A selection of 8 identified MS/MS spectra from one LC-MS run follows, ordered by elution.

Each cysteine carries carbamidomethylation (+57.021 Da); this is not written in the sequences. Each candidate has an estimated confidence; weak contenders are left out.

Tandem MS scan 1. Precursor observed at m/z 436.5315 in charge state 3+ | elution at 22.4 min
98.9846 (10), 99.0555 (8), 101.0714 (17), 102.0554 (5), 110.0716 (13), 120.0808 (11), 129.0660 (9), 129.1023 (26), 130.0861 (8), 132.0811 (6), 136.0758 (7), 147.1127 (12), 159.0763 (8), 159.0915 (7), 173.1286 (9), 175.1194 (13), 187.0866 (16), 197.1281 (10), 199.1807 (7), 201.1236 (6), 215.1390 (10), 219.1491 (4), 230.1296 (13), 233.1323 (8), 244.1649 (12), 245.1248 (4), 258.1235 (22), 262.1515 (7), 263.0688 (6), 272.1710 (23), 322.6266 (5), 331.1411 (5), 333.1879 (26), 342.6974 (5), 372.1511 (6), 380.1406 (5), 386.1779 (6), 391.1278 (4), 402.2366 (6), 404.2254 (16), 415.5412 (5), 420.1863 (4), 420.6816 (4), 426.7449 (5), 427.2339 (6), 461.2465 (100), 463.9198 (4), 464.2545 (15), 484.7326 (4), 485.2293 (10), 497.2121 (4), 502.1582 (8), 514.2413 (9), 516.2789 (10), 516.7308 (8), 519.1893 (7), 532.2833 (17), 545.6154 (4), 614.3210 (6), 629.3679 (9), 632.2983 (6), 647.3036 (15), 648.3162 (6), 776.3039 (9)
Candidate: AWQGAM(+15.99)DAGAASR
Probability: 99%
Other contenders: -
Matched peaks: 101.0714 [immonium Q], 129.0660 [internal GA], 159.0763 [internal AS], 159.0915 [immonium W], 175.1194 [y1], 230.1296 [a2], 245.1248 [y2-NH3], 258.1235 [b2], 262.1515 [y2], 263.0688 [internal M(+15.99)D], 333.1879 [y3], 386.1779 [b3], 391.1278 [internal GAM(+15.99)D], 404.2254 [y4], 461.2465 [y5], 497.2121 [b5-NH3], 514.2413 [b5], 516.7308 [y11-H2O^2], 532.2833 [y6], 776.3039 [b7]

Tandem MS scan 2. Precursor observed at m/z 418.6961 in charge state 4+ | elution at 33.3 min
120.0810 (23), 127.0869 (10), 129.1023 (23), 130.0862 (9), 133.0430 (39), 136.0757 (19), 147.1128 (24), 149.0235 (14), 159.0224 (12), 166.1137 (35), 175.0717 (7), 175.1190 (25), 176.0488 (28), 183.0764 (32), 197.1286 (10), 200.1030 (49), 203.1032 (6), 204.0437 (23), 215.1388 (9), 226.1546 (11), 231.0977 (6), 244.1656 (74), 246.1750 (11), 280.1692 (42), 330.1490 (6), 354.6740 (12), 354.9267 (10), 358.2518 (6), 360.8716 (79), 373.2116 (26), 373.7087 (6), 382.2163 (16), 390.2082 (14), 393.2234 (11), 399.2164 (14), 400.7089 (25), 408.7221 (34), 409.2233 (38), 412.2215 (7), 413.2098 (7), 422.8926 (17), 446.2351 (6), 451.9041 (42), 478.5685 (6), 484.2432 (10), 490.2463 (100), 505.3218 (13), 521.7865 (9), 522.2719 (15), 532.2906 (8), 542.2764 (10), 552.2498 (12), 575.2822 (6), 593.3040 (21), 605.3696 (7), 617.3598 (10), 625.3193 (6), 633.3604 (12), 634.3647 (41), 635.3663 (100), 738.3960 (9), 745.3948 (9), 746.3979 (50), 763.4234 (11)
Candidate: (+43.01)-CDSADLRHDIDRR
Probability: 99%
Other contenders: -
Matched peaks: 133.0430 [immonium C(cam)], 166.1137 [y2^2], 175.1190 [y1], 176.0488 [a1], 204.0437 [b1], 280.1692 [y4^2], 360.8716 [y8^3], 399.2164 [y9^3], 422.8926 [y10^3], 451.9041 [y11^3], 490.2463 [y12^3], 532.2906 [y8-NH3^2], 625.3193 [y10-NH3^2]

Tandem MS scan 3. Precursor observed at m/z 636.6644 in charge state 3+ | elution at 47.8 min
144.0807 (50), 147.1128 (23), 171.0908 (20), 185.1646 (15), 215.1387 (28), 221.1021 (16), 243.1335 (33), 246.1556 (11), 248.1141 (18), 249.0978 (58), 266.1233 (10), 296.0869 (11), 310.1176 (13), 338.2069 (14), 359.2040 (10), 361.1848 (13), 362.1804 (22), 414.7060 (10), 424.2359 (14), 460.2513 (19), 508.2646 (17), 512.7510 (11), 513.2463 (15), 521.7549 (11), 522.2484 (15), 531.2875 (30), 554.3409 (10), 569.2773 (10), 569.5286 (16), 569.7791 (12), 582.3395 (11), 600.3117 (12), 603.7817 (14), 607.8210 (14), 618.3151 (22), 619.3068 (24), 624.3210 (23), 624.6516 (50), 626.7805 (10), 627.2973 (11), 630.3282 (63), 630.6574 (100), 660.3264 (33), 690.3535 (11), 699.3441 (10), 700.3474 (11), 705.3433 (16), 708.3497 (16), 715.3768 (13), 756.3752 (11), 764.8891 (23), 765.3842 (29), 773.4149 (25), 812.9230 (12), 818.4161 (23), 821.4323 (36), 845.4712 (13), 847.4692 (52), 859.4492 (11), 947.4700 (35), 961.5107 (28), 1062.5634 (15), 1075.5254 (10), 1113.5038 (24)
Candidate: QHLLTDHTNPNFQTLK with an M+1 precursor
Probability: 90%
Other contenders: -
Matched peaks: 147.1128 [y1], 215.1387 [internal LT], 248.1141 [b2-H2O], 249.0978 [b2-NH3], 266.1233 [b2], 362.1804 [b3-NH3], 414.7060 [b7-NH3^2], 424.2359 [y7^2], 521.7549 [b9-H2O^2], 522.2484 [b9-NH3^2], 600.3117 [y10^2], 627.2973 [b11-H2O^2], 630.3282 [precursor-H2O^3], 630.6574 [precursor-NH3^3], 690.3535 [b6-H2O], 699.3441 [y12-H2O^2], 708.3497 [y12^2], 756.3752 [y13-NH3^2], 764.8891 [y13^2], 765.3842 [y13^2+i], 812.9230 [y14-NH3^2], 821.4323 [y14^2], 847.4692 [y7], 961.5107 [y8], 1062.5634 [y9]

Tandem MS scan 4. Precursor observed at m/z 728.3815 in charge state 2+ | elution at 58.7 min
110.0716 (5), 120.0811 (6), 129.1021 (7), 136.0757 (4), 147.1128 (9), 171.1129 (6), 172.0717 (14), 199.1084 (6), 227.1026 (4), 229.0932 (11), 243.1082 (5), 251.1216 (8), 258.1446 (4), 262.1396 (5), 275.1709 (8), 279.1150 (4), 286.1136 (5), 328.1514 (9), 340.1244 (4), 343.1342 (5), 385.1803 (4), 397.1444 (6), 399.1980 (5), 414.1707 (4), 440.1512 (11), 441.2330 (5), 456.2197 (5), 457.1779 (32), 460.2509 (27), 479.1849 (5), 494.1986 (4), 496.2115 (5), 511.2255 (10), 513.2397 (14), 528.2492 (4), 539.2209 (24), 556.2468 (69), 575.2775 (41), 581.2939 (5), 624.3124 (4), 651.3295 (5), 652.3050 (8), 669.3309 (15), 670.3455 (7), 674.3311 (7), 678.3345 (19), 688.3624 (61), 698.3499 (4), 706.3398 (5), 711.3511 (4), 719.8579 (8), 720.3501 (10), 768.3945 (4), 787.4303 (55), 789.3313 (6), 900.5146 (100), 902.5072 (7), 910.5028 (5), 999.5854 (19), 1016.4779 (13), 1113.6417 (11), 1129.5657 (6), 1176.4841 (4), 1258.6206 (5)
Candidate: (+43.01)-GAGNNVLVIDGQQK
Probability: 99%
Other contenders: -
Matched peaks: 129.1021 [y1-H2O], 147.1128 [y1], 172.0717 [b2], 229.0932 [b3], 243.1082 [internal AGN], 258.1446 [y2-NH3], 275.1709 [y2], 286.1136 [internal GNN], 343.1342 [b4], 385.1803 [internal GNNV], 440.1512 [b5-NH3], 457.1779 [b5], 460.2509 [y4], 528.2492 [a6], 539.2209 [b6-NH3], 556.2468 [b6], 575.2775 [y5], 652.3050 [b7-NH3], 669.3309 [b7], 670.3455 [y6-H2O], 688.3624 [y6], 768.3945 [b8], 787.4303 [y7], 900.5146 [y8], 999.5854 [y9]

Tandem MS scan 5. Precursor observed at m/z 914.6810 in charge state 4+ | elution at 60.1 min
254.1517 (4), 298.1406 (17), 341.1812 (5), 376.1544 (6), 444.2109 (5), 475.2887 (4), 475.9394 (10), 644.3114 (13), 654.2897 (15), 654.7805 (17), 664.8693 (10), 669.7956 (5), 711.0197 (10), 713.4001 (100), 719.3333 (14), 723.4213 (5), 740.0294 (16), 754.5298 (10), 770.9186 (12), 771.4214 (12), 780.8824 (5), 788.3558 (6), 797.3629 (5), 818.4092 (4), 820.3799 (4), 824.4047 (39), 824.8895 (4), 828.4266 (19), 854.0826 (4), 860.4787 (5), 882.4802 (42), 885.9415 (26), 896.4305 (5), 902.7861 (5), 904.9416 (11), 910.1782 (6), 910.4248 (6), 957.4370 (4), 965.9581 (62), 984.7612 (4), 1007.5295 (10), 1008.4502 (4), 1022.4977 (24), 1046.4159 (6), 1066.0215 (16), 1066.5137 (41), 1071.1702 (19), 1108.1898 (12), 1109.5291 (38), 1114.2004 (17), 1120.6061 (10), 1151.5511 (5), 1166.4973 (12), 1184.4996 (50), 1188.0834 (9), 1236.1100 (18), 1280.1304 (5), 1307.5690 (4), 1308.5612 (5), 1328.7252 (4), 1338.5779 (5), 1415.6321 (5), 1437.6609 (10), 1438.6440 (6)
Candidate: DSLQCQDHLSPGVSSLCDDDPGSNKPLSSNLRR with an M+1 precursor
Probability: 90%
Other contenders: -
Matched peaks: 254.1517 [internal PGV], 298.1406 [b3-H2O], 341.1812 [internal SPGV], 444.2109 [b4], 475.9394 [y13^3], 644.3114 [y17^3], 664.8693 [y12^2], 669.7956 [b12^2], 711.0197 [y19^3], 713.4001 [y13^2], 719.3333 [b13^2], 740.0294 [y20^3], 770.9186 [y14^2], 771.4214 [y14^2+i], 797.3629 [b15-H2O^2], 824.4047 [y23^3], 828.4266 [y15^2], 885.9415 [y16^2], 910.1782 [precursor-NH3^4], 910.4248 [precursor-NH3^4+i], 957.4370 [y17-NH3^2], 965.9581 [y17^2], 1022.4977 [y18^2], 1066.0215 [y19^2], 1066.5137 [y19^2+i], 1071.1702 [y29^3], 1109.5291 [y20^2], 1151.5511 [y31^3], 1166.4973 [b10-H2O], 1184.4996 [b10], 1236.1100 [y23^2], 1328.7252 [y12], 1338.5779 [b12], 1437.6609 [b13]

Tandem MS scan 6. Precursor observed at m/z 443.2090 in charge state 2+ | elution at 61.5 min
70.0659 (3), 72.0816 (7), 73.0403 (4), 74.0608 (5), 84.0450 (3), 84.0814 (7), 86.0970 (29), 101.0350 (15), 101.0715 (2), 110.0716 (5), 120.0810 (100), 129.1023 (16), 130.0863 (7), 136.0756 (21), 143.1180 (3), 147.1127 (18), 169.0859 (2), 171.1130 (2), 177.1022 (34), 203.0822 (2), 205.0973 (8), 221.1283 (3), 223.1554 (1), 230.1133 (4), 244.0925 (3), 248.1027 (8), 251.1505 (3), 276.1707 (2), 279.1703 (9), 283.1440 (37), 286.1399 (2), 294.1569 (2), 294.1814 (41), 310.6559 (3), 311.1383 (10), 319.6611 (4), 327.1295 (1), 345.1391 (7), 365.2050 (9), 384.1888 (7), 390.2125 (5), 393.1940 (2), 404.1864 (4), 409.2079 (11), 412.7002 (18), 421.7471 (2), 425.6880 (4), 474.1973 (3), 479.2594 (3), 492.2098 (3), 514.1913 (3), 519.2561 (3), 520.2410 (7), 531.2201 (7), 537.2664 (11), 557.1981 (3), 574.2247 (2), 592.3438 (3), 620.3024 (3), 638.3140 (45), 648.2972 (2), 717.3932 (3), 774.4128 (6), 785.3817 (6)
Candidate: (+43.01)-GFTQDFK
Probability: 99%
Other contenders: -
Matched peaks: 73.0403 [a1], 74.0608 [immonium T], 84.0450 [immonium Q-NH3], 84.0814 [immonium K-NH3], 101.0350 [b1], 101.0715 [immonium Q], 120.0810 [immonium F], 129.1023 [y1-H2O], 130.0863 [y1-NH3], 147.1127 [y1], 230.1133 [internal TQ], 244.0925 [internal QD], 248.1027 [b2], 276.1707 [y2-H2O], 294.1814 [y2], 310.6559 [y5-H2O^2], 319.6611 [y5^2], 327.1295 [internal TQD-H2O], 345.1391 [internal TQD], 384.1888 [y6-H2O^2], 393.1940 [y6^2], 409.2079 [y3], 492.2098 [internal FTQD], 519.2561 [y4-H2O], 520.2410 [y4-NH3], 537.2664 [y4], 574.2247 [b5-H2O], 620.3024 [y5-H2O], 638.3140 [y5], 785.3817 [y6]

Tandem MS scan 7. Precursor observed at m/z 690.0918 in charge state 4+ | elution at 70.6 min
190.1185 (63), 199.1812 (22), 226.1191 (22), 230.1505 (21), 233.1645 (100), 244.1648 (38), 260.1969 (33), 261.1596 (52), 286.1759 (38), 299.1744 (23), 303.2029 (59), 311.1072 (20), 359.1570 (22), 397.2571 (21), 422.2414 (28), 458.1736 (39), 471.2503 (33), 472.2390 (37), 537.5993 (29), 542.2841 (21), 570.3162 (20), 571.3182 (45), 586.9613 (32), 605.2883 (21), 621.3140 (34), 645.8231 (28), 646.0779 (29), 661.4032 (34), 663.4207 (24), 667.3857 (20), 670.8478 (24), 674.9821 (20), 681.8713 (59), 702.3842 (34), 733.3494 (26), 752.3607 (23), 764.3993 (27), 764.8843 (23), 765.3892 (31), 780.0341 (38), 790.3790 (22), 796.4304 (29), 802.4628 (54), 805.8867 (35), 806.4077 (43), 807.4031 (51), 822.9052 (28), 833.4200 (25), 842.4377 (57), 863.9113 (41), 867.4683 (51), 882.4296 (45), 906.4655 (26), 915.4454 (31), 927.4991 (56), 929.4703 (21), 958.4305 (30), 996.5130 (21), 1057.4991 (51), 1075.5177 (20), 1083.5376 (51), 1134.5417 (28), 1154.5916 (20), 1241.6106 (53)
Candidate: IFTKPDPQWDSTVSASEAENGVHLK with an M+1 precursor
Probability: 90%
Other contenders: -
Matched peaks: 233.1645 [a2], 260.1969 [y2], 261.1596 [b2], 359.1570 [internal ASEA], 397.2571 [y3], 542.2841 [y10^2], 621.3140 [y12^2], 667.3857 [y6], 670.8478 [y13^2], 702.3842 [b6], 764.8843 [y15^2], 765.3892 [y15^2+i], 796.4304 [y7], 867.4683 [y8], 915.4454 [y17^2], 927.4991 [b8], 996.5130 [y9], 1083.5376 [y10], 1154.5916 [y11], 1241.6106 [y12]

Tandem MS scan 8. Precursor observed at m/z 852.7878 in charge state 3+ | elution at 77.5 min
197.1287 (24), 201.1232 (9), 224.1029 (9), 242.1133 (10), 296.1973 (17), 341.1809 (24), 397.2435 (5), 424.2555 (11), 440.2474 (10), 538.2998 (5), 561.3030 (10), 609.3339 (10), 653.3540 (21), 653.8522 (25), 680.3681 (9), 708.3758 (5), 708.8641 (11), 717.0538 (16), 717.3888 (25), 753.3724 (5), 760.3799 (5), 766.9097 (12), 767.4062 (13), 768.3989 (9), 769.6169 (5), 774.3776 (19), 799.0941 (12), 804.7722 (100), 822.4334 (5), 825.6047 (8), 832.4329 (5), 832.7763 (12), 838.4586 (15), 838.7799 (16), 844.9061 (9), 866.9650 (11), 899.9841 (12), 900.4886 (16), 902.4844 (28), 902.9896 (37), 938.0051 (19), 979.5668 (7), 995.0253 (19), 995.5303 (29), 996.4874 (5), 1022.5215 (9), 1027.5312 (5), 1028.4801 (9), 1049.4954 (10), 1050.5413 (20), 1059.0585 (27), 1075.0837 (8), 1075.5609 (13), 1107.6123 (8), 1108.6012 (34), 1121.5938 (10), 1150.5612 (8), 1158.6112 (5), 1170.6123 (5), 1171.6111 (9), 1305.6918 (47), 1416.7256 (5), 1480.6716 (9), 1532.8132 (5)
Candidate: (+43.01)-TPVVQNAASIVQPSPAHVGQQGLSK
Probability: 99%
Other contenders: -
Matched peaks: 224.1029 [b2-H2O], 242.1133 [b2], 296.1973 [internal PVV], 341.1809 [b3], 424.2555 [internal PVVQ], 440.2474 [b4], 538.2998 [internal PVVQN], 561.3030 [y11^2], 609.3339 [internal PVVQNA], 653.3540 [y13^2], 653.8522 [y13^2+i], 708.3758 [y14-H2O^2], 708.8641 [y14-NH3^2], 717.3888 [y7], 766.9097 [y15^2], 767.4062 [y15^2+i], 804.7722 [y24^3], 866.9650 [y17^2], 902.4844 [y18^2], 902.9896 [y18^2+i], 938.0051 [y19^2], 995.0253 [y20^2], 995.5303 [y20^2+i], 1050.5413 [y21-NH3^2], 1059.0585 [y21^2], 1108.6012 [y22^2], 1121.5938 [y11], 1305.6918 [y13], 1416.7256 [y14-NH3], 1532.8132 [b15]

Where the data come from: organism=Homo sapiens. Sample details: strain: U2OS; treatment: hydroxyurea; time: 2 h; extract: His10-SUMO-2 conjugate purification (denaturing). Proteolysis was carried out with trypsin. Note that fragmentation was by HCD.